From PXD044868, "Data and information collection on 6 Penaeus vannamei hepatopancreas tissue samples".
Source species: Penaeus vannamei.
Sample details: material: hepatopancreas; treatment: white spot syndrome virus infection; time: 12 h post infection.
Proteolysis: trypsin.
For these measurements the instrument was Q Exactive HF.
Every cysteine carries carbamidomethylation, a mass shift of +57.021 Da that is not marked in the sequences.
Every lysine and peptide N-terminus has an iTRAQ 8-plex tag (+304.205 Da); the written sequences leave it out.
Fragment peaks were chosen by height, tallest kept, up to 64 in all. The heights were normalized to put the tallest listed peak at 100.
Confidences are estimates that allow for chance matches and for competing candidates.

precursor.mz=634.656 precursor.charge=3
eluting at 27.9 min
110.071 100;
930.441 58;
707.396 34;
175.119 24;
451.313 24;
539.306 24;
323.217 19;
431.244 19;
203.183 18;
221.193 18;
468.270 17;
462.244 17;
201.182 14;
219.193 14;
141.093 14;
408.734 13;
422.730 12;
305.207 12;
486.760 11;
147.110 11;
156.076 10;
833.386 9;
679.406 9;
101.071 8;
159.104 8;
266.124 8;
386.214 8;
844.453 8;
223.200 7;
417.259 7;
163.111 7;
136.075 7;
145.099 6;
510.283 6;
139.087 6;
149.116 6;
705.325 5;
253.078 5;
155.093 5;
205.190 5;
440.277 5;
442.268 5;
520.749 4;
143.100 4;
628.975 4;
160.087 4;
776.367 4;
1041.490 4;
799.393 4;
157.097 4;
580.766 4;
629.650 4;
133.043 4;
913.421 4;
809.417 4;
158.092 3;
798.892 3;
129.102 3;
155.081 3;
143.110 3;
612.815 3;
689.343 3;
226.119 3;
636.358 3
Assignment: YAPAHQPGAAGDWTR
Confidence in the match: 0.99
PTMs: only the fixed ones
Chemical formula: C78[13C]7H124N25[15N]O24
Intensity explained: 57%
Cleavages seen: 11 of 14
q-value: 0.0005
Specificity: one end was not made by the enzyme
Peak assignments: y1 +R 175.12, y3 +WT 462.24, y6 +AGD 705.33, y7 +A 776.37, y8 +G 833.39, y9 +P 930.44, b1 +Y 468.27, b2 +A 539.31, b3 +P 636.36, b4 +A 707.40, b5 +H 844.45, b5++ 422.73, b6++ +Q 486.76, y1-NH3 158.09, y9-NH3 913.42, y10-NH3 1041.49, y10-H2O++ 520.75, a1 440.28, a4 679.41, precursor-NH3+++ 628.98, internal PG 155.08, internal QP 226.12, internal HQ 266.12, immonium Q 101.07, immonium H 110.07, immonium Y 136.08, cleaved tag 305.21